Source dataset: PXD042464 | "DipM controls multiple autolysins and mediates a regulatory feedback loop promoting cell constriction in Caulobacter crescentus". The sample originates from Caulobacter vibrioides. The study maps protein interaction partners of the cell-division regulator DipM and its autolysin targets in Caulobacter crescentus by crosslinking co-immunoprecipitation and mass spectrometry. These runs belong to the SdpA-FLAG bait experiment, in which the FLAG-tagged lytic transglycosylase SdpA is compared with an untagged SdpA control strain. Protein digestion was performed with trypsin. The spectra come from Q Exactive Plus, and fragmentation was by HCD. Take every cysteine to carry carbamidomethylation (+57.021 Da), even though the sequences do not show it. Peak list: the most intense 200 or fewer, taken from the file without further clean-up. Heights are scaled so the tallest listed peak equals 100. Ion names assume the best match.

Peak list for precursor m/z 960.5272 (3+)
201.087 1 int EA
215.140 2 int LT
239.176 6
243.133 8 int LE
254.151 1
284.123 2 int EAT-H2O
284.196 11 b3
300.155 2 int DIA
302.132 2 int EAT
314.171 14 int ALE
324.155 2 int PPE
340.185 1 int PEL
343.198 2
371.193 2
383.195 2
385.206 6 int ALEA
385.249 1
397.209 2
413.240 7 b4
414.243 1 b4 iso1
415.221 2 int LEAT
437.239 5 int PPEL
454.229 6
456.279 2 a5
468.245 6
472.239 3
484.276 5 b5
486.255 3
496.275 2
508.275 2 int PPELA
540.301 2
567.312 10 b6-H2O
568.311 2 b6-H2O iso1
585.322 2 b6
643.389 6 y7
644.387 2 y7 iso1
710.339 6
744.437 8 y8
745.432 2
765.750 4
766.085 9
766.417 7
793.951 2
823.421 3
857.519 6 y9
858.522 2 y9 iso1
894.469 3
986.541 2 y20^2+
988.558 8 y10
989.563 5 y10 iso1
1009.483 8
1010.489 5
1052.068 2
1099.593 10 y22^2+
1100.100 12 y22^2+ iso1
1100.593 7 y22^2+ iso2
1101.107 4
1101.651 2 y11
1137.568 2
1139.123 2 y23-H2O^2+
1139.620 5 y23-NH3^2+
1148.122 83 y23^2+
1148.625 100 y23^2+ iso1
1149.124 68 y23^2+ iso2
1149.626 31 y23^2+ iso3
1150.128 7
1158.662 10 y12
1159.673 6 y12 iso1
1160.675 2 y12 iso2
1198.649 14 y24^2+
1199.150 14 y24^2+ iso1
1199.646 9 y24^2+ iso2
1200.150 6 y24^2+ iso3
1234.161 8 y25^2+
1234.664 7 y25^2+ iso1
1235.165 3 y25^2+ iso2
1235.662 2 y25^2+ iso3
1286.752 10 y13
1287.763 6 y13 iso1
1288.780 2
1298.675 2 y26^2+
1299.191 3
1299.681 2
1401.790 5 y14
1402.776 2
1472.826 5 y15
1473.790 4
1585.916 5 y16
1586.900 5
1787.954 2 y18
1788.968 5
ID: VALEATPPELASDIADKGIMLTGGGALLR (0.99)
Elemental formula: C126H215N33O41S | Mass error: +4.3 ppm | Bond coverage: 17 of 28 | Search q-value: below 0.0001 | Neutral mass: 2878.560 Da